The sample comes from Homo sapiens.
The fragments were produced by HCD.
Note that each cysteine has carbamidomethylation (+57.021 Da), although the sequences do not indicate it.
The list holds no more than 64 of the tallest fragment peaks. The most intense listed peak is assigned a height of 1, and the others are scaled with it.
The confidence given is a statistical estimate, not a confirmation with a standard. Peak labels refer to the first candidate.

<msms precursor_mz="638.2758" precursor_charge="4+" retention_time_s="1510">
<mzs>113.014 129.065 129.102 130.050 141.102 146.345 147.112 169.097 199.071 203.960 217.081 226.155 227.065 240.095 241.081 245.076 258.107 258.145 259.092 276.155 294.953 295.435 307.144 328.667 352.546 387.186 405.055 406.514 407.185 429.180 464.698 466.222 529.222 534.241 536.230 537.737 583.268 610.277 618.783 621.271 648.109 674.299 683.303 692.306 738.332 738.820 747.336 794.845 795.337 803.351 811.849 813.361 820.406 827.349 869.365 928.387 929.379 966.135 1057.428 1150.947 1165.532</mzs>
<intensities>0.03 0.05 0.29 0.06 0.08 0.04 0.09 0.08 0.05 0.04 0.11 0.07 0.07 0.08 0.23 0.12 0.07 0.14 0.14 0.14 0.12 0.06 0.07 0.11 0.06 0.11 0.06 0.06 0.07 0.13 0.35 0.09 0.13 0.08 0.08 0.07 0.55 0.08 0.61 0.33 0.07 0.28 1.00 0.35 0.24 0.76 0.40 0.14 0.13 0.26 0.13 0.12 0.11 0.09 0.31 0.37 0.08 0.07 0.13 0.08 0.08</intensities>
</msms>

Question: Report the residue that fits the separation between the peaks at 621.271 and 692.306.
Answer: Here the gap is 71.035, a match for alanine (A) with its residue mass of 71.037.

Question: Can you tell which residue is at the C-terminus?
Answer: It is lysine (K).

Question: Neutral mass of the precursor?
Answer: The neutral mass is 2549.074 Da, from (m/z − 1.00728) × 4.

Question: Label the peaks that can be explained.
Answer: y(1) +K at 147.11, y(2) +E at 276.16, y(4) +EE at 534.24, y(5) +S at 621.27, y(6) +A at 692.31, y(7) +K at 820.41, y(10) +SEE at 1165.53, y(10)^2+ at 583.27, y(11)^2+ +A at 618.78, y(12)^2+ +E at 683.30, y(13)^2+ +Q at 747.34, y(14)^2+ +E at 811.85, y(15)^2+ +D at 869.37, b(2) +AP at 169.10, b(7) at 813.36, b(7)^2+ at 407.19, b(8) +D at 928.39, b(8)^2+ at 464.70, b(9) +E at 1057.43, b(9)^2+ at 529.22, y(1)-H2O at 129.10, y(2)-H2O at 258.15, y(3)-H2O at 387.19, y(6)-H2O at 674.30, y(8)-H2O^2+ at 466.22, y(11)-NH3^2+ at 610.28, y(13)-H2O^2+ at 738.33, y(13)-NH3^2+ at 738.82, y(14)-NH3^2+ at 803.35, a(2) at 141.10, internal SE-H2O at 199.07, internal SE at 217.08, internal PK at 226.16, internal ED-H2O at 227.07, internal EQ-H2O at 240.10, internal EE-H2O at 241.08, internal ED at 245.08, internal EQ at 258.11, internal EE at 259.09

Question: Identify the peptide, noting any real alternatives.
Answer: APKEEEEDEQEASEEKASEEEK
P(correct): 99%

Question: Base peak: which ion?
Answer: m/z 683.303 corresponds to y(12)^2+, i.e. the last 12 residues (EASEEKASEEEK), charge 2+.

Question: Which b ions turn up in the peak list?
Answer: b2, b7, b8 and b9.